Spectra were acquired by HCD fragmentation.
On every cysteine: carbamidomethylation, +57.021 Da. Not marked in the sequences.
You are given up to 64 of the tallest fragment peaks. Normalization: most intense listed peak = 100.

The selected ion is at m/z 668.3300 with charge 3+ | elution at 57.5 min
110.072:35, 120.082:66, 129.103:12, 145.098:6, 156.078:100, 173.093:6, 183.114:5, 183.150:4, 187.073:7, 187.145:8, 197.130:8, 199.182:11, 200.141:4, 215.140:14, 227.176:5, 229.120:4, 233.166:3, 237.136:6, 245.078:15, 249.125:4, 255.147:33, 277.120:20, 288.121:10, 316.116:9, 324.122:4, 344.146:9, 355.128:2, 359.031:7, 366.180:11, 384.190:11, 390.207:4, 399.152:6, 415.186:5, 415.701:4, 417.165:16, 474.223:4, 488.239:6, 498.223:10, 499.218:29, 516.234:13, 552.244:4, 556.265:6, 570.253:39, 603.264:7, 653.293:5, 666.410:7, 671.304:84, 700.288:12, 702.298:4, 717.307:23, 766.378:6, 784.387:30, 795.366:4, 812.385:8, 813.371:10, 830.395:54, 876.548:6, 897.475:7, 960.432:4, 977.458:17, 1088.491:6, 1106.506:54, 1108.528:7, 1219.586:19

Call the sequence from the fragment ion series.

The precursor at m/z 668.3300, charge 3+, has a neutral mass of 2001.968 Da.

y ions in order from the C-terminus, measured from water plus a proton (19.018):
y1 156.078: +137.060 = H
y2 255.147: +99.069 = V
y3 384.190: +129.043 = E
y4 499.218: +115.028 = D
y5 570.253: +71.035 = A
y6 671.304: +101.051 = T
y7 784.387: +113.083 = L/I
y8 897.475: +113.088 = L/I
Subtracting the last y ion from MH+: 1105.50 = an open gap

b series, N-terminal residue first, counted from a proton (1.007):
b? 474.223: +473.216 = an open gap
b? 603.264: +129.041 = E
b? 717.307: +114.043 = N
b? 830.395: +113.088 = L/I
b? 977.458: +147.063 = F
b? 1106.506: +129.048 = E
b? 1219.586: +113.080 = L/I

That gives (473.216 Da)ENLFELLTADEVH; these steps do not settle the rest. I and L are not distinguished.

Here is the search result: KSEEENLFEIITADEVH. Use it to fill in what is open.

The gap of 473.216 is KSEE, calculated 473.212.
Its calculated mass is 2001.953 Da, and the precursor gives 2001.968.

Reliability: confident
What each peak is: 156.08 y1, 671.30 y6, 120.08 immonium F, 830.40 b7, 1106.51 b9, 570.25 y5, 110.07 immonium H, 255.15 y2, 784.39 y7, 499.22 y4, 717.31 b6, 277.12 internal-FE, 1219.59 b10, 977.46 b8, 417.17 internal-TADE, 245.08 internal-DE, 215.14 internal-IT, 700.29 b6-NH3, 366.18 y3-H2O, 199.18 internal-II-CO, 384.19 y3, 288.12 internal-TAD, 813.37 b7-NH3, 316.12 internal-ADE, 344.15 internal-DEV, 812.39 b7-H2O, 187.15 internal-IT-CO, 197.13 internal-IT-H2O, 897.48 y8, 187.07 internal-AD, 603.26 b5, 766.38 y7-H2O, 173.09 b3(2+), 1088.49 b9-H2O, 237.14 y2-H2O, 653.29 y6-H2O, 415.19 internal-ADEV, 227.18 internal-II, 415.70 b7(2+), 474.22 b4, 249.13 internal-FE-CO, 552.24 y5-H2O, 960.43 b8-NH3, 229.12 internal-EV, 390.21 internal-LFE